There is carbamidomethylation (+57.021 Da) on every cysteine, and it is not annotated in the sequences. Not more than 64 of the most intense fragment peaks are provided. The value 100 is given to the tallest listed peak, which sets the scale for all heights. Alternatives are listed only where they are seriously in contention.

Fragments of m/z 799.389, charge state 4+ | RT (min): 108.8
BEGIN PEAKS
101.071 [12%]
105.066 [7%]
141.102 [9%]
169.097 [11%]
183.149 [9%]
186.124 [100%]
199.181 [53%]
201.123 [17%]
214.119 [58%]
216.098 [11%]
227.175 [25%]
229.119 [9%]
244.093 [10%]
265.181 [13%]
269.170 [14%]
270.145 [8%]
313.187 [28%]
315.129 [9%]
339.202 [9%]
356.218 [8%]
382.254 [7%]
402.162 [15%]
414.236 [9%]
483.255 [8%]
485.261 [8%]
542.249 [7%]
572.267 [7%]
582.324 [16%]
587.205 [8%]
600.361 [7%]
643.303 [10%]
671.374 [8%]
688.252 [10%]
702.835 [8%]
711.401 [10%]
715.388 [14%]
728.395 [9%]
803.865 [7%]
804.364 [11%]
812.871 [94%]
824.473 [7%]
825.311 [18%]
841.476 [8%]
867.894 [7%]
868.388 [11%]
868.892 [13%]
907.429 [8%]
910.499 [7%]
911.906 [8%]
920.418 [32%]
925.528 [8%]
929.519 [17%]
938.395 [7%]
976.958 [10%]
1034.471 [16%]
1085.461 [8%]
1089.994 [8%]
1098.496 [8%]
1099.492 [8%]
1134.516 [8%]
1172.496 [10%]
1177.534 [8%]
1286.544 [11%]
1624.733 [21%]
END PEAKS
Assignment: NVVTSVAGLSAQDISQPLQNSFIHTGHGDSD (99%)
Modified residues: none
Explained intensity: 71%
Source protein: Activated CDC42 kinase 1 (TNK2, Q07912)
Organism: Homo sapiens
Fragment assignments: 587.21 [y6]; 688.25 [y7]; 825.31 [y8]; 938.40 [y9]; 1085.46 [y10]; 1172.50 [y11]; 1286.54 [y12]; 1624.73 [y15]; 812.87 [y15^2]; 542.25 [y15^3]; 920.42 [y17^2]; 976.96 [y18^2]; 1034.47 [y19^2]; 1098.50 [y20^2]; 1177.53 [y22^2]; 214.12 [b2]; 313.19 [b3]; 414.24 [b4]; 671.37 [b7]; 728.40 [b8]; 841.48 [b9]; 803.87 [y15-H2O^2]; 804.36 [y15-NH3^2]; 867.89 [y16-H2O^2]; 868.39 [y16-NH3^2]; 911.91 [y17-NH3^2]; 1089.99 [y20-NH3^2]; 483.26 [b5-H2O]; 582.32 [b6-H2O]; 910.50 [b10-H2O]; 186.12 [a2]; 201.12 [int(VT)]; 216.10 [int(SQ)]; 229.12 [int(DI)]; 244.09 [int(QD)]; 315.13 [int(AQD)]; 339.20 [int(QPL)]; 402.16 [int(SAQD)]; 101.07 [immonium Q]; 868.89 [y16-NH3^2 isotope]

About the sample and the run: Organism: Homo sapiens. Recorded for this sample: strain: Kit225; material: T-cells; silac mix: unstimulated (light), IL-2 5 min (medium), IL-15 5 min (heavy); method: triple SILAC, Q Exactive; extract: phosphotyrosine immunoprecipitation. Peptides were fragmented with HCD.